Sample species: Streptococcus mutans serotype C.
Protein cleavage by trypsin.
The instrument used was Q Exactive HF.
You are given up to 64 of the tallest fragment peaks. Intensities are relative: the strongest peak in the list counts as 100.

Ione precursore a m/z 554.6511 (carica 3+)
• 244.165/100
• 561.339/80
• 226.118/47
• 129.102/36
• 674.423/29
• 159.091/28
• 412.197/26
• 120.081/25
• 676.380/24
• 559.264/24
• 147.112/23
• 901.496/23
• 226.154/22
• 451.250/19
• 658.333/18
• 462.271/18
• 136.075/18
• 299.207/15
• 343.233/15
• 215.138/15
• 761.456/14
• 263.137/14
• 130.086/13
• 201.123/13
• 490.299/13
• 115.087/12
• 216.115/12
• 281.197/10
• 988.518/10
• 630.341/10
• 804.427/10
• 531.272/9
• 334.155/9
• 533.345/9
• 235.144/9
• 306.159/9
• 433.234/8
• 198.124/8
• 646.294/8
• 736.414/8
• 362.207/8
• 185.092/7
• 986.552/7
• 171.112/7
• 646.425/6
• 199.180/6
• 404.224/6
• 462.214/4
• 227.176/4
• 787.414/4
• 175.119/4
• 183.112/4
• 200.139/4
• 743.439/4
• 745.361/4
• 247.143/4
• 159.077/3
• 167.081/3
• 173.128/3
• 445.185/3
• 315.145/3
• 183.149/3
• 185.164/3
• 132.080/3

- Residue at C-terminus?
  K, lysine.

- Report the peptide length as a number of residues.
  14 residues long.

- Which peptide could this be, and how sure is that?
  KAVYVISPQWFVPK - near certain

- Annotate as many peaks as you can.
  y1 +K (147.112), y2 +P (244.165), y3 +V (343.233), y4 +F (490.299), y5 +W (676.380), y6 +Q (804.427), y7 +P (901.496), y7^2+ (451.250), y8 +S (988.518), b2 +KA (200.139), b3 +V (299.207), b4 +Y (462.271), b5 +V (561.339), b6 +I (674.423), b7 +S (761.456), b9 +PQ (986.552), y1-H2O (129.102), y1-NH3 (130.086), y2-H2O (226.154), y6-NH3 (787.414), b2-NH3 (183.112), b3-H2O (281.197), b7-H2O (743.439), a5 (533.345), a6 (646.425), int(SP-H2O) (167.081), int(AV) (171.112), int(IS-CO) (173.128), int(SP) (185.092), int(PQ-CO) (198.124), int(IS) (201.123), int(PQ) (226.118), int(VY-CO) (235.144), int(FV) (247.143), int(VY) (263.137), int(WF-CO) (306.159), int(QW) (315.145), int(WF) (334.155), int(VYV) (362.207), int(PQW) (412.197), int(QWF) (462.214), int(PQWF) (559.264), int(PQWFV) (658.333), imm F (120.081), imm Y (136.075), imm W (159.091)

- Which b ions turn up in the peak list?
  b2, b3, b4, b5, b6, b7 and b9.

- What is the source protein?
  Protein DltD (dlt4, Q7BU39), residues 125 to 138 (other genes whose proteins hold it: 1).